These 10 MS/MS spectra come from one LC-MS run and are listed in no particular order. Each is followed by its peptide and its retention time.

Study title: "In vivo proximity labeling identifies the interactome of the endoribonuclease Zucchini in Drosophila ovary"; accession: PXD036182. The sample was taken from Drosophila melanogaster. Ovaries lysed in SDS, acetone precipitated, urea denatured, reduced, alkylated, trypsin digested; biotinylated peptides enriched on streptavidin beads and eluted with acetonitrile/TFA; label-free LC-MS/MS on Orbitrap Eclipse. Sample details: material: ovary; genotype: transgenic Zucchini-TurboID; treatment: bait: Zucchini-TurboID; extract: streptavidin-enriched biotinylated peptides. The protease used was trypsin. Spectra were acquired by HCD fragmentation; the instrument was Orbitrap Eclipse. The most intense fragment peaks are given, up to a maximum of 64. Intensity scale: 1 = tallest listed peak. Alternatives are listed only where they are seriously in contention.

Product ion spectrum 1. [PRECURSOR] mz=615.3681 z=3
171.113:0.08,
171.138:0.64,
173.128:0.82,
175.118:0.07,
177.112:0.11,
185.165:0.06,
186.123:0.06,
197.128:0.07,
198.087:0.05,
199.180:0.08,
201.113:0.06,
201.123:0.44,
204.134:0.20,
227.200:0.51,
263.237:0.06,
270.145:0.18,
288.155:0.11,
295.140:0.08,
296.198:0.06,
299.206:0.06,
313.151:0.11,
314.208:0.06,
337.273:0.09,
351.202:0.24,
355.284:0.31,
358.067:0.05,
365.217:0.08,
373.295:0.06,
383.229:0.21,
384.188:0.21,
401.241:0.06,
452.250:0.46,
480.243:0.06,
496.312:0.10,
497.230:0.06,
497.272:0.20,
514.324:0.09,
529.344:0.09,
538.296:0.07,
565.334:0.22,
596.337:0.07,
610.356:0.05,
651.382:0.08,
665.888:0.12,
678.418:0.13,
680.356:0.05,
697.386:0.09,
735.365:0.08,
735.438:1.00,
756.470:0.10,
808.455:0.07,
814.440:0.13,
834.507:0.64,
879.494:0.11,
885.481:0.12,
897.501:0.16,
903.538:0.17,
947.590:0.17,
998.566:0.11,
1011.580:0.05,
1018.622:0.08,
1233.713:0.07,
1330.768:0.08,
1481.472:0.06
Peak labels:
204.134  y2+ +GK
351.202  y3+ +F
452.250  y4+ +T
565.334  y5+ +I
678.418  y6+ +L
735.438  y7+ +G
834.507  y8+ +V
947.590  y9+ +L
1018.622  y10+ +A
1233.713  y12+ +TN
1330.768  y13+ +P
665.888  y13++
201.123  b2+ +SL
288.155  b3+ +S
401.241  b4+ +L
514.324  b5+ +L
897.501  b9+
186.123  y2-H2O+
270.145  b3-H2O+
383.229  b4-H2O+
496.312  b5-H2O+
808.455  b8-H2O+
879.494  b9-H2O+
173.128  a2+
171.113  internal GL
295.140  internal PTN-H2O
296.198  internal LSL-H2O
313.151  internal PTN
314.208  internal LSL
384.188  internal PTNA
497.272  internal PTNAL
596.337  internal PTNALV
Putative peptide: SLSLLPTNALVGLITFGK (almost certain)
Elution time: 92.2 minutes

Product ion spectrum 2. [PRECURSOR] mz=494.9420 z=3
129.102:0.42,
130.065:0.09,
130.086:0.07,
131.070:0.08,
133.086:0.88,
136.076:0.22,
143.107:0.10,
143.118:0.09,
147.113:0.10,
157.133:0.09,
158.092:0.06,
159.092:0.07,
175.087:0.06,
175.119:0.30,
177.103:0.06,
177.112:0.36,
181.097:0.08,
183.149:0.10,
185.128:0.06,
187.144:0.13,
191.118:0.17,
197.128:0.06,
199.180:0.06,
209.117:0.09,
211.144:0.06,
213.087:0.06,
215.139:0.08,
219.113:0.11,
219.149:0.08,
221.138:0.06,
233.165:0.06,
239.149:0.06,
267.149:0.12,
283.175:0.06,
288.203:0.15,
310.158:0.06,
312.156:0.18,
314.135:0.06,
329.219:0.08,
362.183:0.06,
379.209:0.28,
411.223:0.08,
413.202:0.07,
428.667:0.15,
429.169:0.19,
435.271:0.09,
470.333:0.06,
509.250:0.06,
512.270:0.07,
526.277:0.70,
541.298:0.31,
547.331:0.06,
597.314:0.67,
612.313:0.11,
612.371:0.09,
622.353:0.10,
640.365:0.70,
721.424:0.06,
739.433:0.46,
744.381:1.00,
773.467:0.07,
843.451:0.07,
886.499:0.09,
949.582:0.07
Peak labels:
175.119  y1+ +R
379.209  y3+ +GF
526.277  y4+ +F
597.314  y5+ +A
744.381  y6+ +F
843.451  y7+ +V
329.219  b3+ +KVT
541.298  b5+ +PD
640.365  b6+ +V
739.433  b7+ +V
886.499  b8+ +F
158.092  y1-NH3+
362.183  y3-NH3+
509.250  y4-NH3+
211.144  b2-NH3+
622.353  b6-H2O+
721.424  b7-H2O+
612.371  a6+
191.118  internal FA-CO
213.087  internal PD
219.113  internal FA
312.156  internal PDV
314.135  internal TPD
411.223  internal PDVV
413.202  internal VTPD
Putative peptide: KVTPDVVFAFGFR (almost certain)
Elution time: 55.3 minutes

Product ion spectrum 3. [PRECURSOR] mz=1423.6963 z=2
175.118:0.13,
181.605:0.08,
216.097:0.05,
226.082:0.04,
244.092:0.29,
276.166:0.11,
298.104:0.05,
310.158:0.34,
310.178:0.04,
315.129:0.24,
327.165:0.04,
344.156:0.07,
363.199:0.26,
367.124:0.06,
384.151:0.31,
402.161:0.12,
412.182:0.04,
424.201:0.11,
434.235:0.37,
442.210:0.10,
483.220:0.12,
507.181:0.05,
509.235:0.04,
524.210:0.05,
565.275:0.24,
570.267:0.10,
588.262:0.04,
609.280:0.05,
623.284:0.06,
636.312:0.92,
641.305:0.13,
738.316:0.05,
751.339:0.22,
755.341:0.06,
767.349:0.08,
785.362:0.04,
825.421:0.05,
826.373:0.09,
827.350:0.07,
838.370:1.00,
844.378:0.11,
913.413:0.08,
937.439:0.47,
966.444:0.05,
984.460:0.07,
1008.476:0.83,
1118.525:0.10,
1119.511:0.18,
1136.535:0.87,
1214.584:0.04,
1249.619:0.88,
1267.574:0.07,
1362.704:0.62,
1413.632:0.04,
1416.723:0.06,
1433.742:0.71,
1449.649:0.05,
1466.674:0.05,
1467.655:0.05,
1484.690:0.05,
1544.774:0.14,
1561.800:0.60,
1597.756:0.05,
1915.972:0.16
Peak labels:
175.118  y1+ +R
276.166  y2+ +T
363.199  y3+ +S
434.235  y4+ +A
565.275  y5+ +M
636.312  y6+ +A
751.339  y7+ +D
838.370  y8+ +S
937.439  y9+ +V
1008.476  y10+ +A
1136.535  y11+ +Q
1249.619  y12+ +L
1362.704  y13+ +L
1433.742  y14+ +A
1561.800  y15+ +Q
1915.972  y16+ +K[Biotin]
244.092  b2+ +NE
315.129  b3+ +A
402.161  b4+ +S
588.262  b6+ +VS
844.378  b9+ +ANA
1413.632  b12+ +SK[Biotin]Q
1484.690  b13+ +A
1597.756  b14+ +L
1118.525  y11-H2O+
1119.511  y11-NH3+
1416.723  y14-NH3+
1544.774  y15-NH3+
226.082  b2-H2O+
298.104  b3-NH3+
384.151  b4-H2O+
483.220  b5-H2O+
826.373  b9-H2O+
827.350  b9-NH3+
1267.574  b11-H2O+
1466.674  b13-H2O+
1467.655  b13-NH3+
216.097  a2+
344.156  internal SANA
424.201  internal SK[Biotin]-H2O
442.210  internal SK[Biotin]
570.267  internal SK[Biotin]Q
641.305  internal ASK[Biotin]Q
Putative peptide: NEASVSANASK[Biotin]QALLQAVSDAMASTR (highly likely)
Elution time: 73.7 minutes

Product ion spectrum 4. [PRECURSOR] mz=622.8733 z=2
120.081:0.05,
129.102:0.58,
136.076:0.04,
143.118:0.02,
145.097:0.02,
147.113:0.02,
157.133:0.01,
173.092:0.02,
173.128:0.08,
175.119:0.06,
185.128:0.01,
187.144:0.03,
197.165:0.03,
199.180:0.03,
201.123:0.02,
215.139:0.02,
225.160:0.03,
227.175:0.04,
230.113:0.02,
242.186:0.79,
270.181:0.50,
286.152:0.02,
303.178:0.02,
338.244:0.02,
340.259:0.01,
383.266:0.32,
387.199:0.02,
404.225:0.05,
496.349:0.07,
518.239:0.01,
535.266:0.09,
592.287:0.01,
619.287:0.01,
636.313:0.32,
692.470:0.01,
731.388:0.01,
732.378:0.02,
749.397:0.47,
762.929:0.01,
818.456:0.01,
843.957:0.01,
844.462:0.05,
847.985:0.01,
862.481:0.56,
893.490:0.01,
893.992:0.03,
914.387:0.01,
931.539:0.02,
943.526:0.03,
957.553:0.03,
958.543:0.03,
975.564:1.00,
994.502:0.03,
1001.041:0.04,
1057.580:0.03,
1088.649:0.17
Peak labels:
175.119  y1+ +R
303.178  y2+ +Q
404.225  y3+ +T
535.266  y4+ +M
636.313  y5+ +T
749.397  y6+ +L
862.481  y7+ +L
975.564  y8+ +L
1088.649  y9+ +L
270.181  b2+ +[Carbamidomethyl]-VL
383.266  b3+ +L
496.349  b4+ +L
286.152  y2-NH3+
387.199  y3-NH3+
518.239  y4-NH3+
619.287  y5-NH3+
731.388  y6-H2O+
732.378  y6-NH3+
957.553  y8-H2O+
958.543  y8-NH3+
692.470  b6-H2O+
129.102  a1+
242.186  a2+
187.144  internal LT-CO
199.180  internal LL-CO
215.139  internal LT
227.175  internal LL
230.113  internal TQ
340.259  internal LLL
Putative peptide: [Carbamidomethyl]-VLLLLTMTQR (highly likely)
Elution time: 59.8 minutes

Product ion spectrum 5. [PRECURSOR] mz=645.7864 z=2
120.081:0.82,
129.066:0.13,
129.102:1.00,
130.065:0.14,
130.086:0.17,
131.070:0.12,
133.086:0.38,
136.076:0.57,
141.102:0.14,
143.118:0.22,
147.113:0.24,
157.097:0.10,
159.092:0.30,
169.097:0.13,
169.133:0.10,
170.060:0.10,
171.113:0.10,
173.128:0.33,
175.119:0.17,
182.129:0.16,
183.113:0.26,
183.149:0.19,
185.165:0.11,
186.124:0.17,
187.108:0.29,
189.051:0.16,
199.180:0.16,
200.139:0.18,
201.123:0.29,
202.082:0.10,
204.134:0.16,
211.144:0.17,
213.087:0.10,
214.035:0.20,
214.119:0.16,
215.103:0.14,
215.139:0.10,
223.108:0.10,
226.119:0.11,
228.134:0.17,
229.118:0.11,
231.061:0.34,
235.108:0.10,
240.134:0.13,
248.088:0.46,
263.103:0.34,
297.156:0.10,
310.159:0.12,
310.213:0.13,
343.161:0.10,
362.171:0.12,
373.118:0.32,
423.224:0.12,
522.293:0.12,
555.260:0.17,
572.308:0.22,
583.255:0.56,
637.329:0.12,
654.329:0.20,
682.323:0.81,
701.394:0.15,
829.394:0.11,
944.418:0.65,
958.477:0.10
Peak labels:
248.088  y2+ +ND
373.118  b3+ +C[Carbamidomethyl]PD
583.255  b5+ +PL
682.323  b6+ +V
829.394  b7+ +F
944.418  b8+ +D
231.061  y2-NH3+
555.260  a5+
654.329  a6+
310.213  internal PLV
362.171  internal VFD
423.224  internal PDPL
522.293  internal PDPLV
572.308  internal PLVFD
120.081  immonium F
Putative peptide: C[Carbamidomethyl]PDPLVFDVND (almost certain)
Elution time: 40.3 minutes

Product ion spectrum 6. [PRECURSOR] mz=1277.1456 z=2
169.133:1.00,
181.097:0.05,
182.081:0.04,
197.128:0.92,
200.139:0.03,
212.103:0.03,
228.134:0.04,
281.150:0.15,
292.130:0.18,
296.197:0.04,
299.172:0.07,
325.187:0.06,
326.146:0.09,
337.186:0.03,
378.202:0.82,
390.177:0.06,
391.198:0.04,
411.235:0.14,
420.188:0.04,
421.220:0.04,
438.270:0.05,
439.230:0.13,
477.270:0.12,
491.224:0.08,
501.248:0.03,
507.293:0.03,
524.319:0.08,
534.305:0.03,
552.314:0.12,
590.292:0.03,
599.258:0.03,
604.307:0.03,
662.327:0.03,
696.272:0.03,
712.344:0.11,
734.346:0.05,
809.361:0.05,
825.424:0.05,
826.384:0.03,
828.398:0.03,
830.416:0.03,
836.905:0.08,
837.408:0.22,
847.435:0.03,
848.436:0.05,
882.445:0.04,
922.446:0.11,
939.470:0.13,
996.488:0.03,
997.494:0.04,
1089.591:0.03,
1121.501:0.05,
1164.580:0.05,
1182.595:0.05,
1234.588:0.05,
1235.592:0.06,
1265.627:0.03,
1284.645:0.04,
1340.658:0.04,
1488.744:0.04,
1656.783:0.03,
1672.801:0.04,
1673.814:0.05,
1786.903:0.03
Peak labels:
182.081  y1+ +Y
281.150  y2+ +V
378.202  y3+ +P
477.270  y4+ +V
212.103  b3+ +GGP
326.146  b5+ +GG
439.230  b6+ +I
552.314  b7+ +I
712.344  b8+ +C[Carbamidomethyl]
826.384  b9+ +N
939.470  b10+ +I
996.488  b11+ +G
1182.595  b13+ +SV
1340.658  b15+ +TG
1672.801  b18+ +FNA
421.220  b6-H2O+
534.305  b7-H2O+
809.361  b9-NH3+
922.446  b10-NH3+
1164.580  b13-H2O+
1265.627  b14-H2O+
411.235  a6+
524.319  a7+
228.134  internal GGI
296.197  internal VPV
299.172  internal NAI
325.187  internal QVP
390.177  internal GFNA
391.198  internal YQV
420.188  internal TGFN
438.270  internal PGGII
501.248  internal IIC[Carbamidomethyl]N
997.494  b11+ isotope
1673.814  b18+ isotope
Putative peptide: GGPGGIIC[Carbamidomethyl]NIGSVTGFNAIYQVPVY (almost certain)
Elution time: 70.6 minutes

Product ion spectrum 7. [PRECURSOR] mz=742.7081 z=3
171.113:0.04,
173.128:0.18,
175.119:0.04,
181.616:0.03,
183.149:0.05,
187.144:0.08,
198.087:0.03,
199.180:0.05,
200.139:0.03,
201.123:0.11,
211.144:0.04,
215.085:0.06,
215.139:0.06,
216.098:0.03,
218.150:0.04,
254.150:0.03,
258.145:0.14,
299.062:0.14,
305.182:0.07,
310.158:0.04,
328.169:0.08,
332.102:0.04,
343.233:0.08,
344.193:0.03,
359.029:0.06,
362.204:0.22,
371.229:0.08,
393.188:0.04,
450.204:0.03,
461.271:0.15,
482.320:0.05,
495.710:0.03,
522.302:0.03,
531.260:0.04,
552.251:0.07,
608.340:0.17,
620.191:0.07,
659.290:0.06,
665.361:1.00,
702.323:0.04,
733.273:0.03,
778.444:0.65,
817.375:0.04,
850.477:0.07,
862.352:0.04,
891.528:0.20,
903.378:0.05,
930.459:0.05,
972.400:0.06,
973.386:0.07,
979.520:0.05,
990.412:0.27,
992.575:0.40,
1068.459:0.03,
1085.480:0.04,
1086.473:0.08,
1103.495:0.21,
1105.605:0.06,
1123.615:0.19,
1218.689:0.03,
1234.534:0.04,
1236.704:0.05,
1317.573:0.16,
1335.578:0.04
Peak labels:
218.150  y2+ +AK
305.182  y3+ +S
362.204  y4+ +G
461.271  y5+ +V
608.340  y6+ +F
665.361  y7+ +G
778.444  y8+ +I
891.528  y9+ +L
992.575  y10+ +T
1123.615  y11+ +M
1236.704  y12+ +L
201.123  b2+ +SL
258.145  b3+ +G
371.229  b4+ +I
531.260  b5+ +C[Carbamidomethyl]
702.323  b7+ +NG
862.352  b8+ +C[Carbamidomethyl]
990.412  b9+ +Q
1103.495  b10+ +L
1234.534  b11+ +M
1335.578  b12+ +T
200.139  y2-H2O+
344.193  y4-H2O+
1105.605  y11-H2O+
1218.689  y12-H2O+
972.400  b9-H2O+
973.386  b9-NH3+
1085.480  b10-H2O+
1086.473  b10-NH3+
1317.573  b12-H2O+
173.128  a2+
343.233  a4+
171.113  internal LG
187.144  internal TL-CO
198.087  internal GSA-H2O
215.139  internal TL
216.098  internal GSA
332.102  internal C[Carbamidomethyl]NG
Putative peptide: SLGIC[Carbamidomethyl]NGC[Carbamidomethyl]QLMTLIGFVGSAK (almost certain)
Elution time: 75.3 minutes

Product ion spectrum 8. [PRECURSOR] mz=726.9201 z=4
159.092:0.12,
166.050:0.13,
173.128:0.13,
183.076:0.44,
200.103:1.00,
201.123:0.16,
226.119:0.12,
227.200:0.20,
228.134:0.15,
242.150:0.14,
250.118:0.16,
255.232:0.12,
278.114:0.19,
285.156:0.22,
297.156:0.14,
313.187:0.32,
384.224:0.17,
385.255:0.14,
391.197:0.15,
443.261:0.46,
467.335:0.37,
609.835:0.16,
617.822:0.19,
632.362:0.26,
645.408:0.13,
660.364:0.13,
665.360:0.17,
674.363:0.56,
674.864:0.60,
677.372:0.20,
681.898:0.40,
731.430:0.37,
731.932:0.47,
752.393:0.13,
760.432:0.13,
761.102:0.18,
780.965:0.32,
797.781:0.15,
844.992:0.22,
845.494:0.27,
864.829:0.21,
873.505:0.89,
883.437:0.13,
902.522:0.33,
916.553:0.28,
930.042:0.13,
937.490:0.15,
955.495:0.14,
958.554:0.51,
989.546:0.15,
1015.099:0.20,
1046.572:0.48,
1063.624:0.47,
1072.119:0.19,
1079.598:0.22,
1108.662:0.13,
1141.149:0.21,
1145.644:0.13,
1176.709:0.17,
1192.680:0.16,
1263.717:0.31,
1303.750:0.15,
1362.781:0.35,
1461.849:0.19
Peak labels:
443.261  y5+
760.432  y8+ +LGF
1079.598  y10+ +YR
1192.680  y11+ +L
1263.717  y12+ +A
632.362  y12++
1362.781  y13+ +V
681.898  y13++
1461.849  y14+ +V
731.430  y14++
780.965  y15++ +V
844.992  y17++ +GA
873.505  y18++ +G
930.042  y19++ +L
958.554  y20++ +G
1015.099  y21++ +L
1072.119  y22++ +N
864.829  y26+++
902.522  y27+++ +L
200.103  b2+ +AQ
313.187  b3+ +L
384.224  b4+ +A
989.546  b9+
1046.572  b10+ +G
201.123  y2-NH3+
183.076  b2-NH3+
226.119  internal PGA
228.134  internal NL
242.150  internal QL
285.156  internal NLG
297.156  internal PGAA
731.932  y14++ isotope
845.494  y17++ isotope
Putative peptide: AQLALQHNLGLGGAVVVALYRLGFPGAAK (almost certain)
Elution time: 85.1 minutes

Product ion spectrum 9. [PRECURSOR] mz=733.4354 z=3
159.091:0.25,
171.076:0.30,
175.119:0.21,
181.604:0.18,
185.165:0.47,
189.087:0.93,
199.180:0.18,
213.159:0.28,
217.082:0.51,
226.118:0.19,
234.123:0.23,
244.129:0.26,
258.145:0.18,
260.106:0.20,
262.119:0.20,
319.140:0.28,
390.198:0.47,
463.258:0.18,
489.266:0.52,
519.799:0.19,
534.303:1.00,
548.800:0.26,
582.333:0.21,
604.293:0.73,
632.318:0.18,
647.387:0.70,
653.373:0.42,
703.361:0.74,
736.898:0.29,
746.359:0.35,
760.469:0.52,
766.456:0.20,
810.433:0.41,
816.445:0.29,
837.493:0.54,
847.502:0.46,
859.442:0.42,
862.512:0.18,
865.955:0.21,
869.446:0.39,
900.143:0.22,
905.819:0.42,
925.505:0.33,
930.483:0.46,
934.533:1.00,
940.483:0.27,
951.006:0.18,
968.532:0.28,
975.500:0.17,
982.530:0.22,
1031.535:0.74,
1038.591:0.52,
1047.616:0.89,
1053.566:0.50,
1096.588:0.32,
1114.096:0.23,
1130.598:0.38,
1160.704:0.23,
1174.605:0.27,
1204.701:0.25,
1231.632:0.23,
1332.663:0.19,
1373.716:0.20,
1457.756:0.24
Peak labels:
175.119  y1+ +R
534.303  y4+ +PYV
647.387  y5+ +L
760.469  y6+ +I
847.502  y7+ +S
934.533  y8+ +S
1047.616  y9+ +L
1160.704  y10+ +I
925.505  b8+
463.258  b8++
1038.591  b9+ +I
519.799  b9++
Putative peptide: LDKVNQVQIILSSILPYVR (almost certain)
Elution time: 88.2 minutes

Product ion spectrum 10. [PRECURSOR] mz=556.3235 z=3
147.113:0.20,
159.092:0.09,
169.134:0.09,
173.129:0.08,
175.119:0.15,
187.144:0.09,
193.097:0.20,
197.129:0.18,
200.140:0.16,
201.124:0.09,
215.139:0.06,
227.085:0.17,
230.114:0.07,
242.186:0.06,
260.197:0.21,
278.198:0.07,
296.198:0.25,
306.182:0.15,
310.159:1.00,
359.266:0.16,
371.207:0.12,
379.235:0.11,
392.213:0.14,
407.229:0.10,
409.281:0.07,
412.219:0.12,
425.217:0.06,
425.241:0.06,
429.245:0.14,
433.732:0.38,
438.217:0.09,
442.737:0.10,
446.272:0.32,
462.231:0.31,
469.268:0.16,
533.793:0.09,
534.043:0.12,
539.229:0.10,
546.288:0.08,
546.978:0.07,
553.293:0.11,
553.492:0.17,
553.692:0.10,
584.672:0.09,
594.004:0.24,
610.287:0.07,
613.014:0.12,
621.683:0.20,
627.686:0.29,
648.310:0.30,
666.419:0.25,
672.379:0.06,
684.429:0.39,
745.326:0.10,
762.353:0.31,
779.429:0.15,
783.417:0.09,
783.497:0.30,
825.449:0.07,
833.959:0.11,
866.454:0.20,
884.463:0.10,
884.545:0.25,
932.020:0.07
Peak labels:
147.113  y1+ +K
260.197  y2+ +I
359.266  y3+ +V
278.198  y5++ +PV
684.429  y6+ +E
783.497  y7+ +V
884.545  y8+ +T
200.140  b2+ +KA
429.245  b4+ +TQ
783.417  b5+ +K[Biotin]
392.213  b5++
884.463  b6+ +T
442.737  b6++
242.186  y2-H2O+
666.419  y6-H2O+
412.219  b4-NH3+
866.454  b6-H2O+
433.732  b6-H2O++
296.198  internal PVV
409.281  internal PVVI
425.241  internal VEPV
Putative peptide: KATQK[Biotin]TVEPVVIK (highly likely)
Elution time: 24.1 minutes